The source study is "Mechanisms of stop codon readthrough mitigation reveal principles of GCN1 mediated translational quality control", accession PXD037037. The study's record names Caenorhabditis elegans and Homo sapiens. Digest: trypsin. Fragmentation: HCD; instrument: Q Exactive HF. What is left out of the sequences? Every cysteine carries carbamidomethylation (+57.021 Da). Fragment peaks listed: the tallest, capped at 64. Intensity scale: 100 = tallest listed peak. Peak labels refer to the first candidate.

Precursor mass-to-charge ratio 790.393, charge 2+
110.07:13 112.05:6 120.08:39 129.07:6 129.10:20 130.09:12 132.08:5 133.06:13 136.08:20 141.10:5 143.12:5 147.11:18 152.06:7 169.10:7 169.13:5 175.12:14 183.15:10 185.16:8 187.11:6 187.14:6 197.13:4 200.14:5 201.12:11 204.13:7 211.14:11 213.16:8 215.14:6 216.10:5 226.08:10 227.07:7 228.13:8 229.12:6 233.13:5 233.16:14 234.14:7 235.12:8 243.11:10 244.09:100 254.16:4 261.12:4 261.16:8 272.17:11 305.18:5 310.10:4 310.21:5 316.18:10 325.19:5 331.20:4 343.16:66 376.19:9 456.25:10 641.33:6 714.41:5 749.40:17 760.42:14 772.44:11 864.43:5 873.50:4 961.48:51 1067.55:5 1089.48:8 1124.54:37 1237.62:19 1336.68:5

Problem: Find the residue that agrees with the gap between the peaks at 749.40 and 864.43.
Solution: The residue matching the gap of 115.03 is aspartate (D), residue mass 115.03.

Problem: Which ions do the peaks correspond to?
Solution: 175.12 = y1; 749.40 = y6; 864.43 = y7; 961.48 = y8; 1124.54 = y9; 1237.62 = y10; 1336.68 = y11; 244.09 = b2; 343.16 = b3; 456.25 = b4; 226.08 = b2-H2O; 227.07 = b2-NH3; 216.10 = a2; 185.16 = internal VI-CO; 187.14 = internal TI-CO; 197.13 = internal TI-H2O; 200.14 = internal QV-CO; 213.16 = internal VI; 215.14 = internal TI; 228.13 = internal QV; 233.13 = internal YP-CO; 261.12 = internal YP; 136.08 = immonium Y

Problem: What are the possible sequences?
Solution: DQVIYPDTTIQMR [firm]

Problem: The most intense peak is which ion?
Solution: m/z 244.09 is due to b2, that is, the first 2 residues (DQ), charge 1+.

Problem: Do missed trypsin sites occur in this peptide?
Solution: Missed cleavages: none.

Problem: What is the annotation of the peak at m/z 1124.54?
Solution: The signal at m/z 1124.54 is annotated y9: the last 9 residues (YPDTTIQMR), charge 1+.

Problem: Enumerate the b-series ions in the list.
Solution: b2, b3 and b4.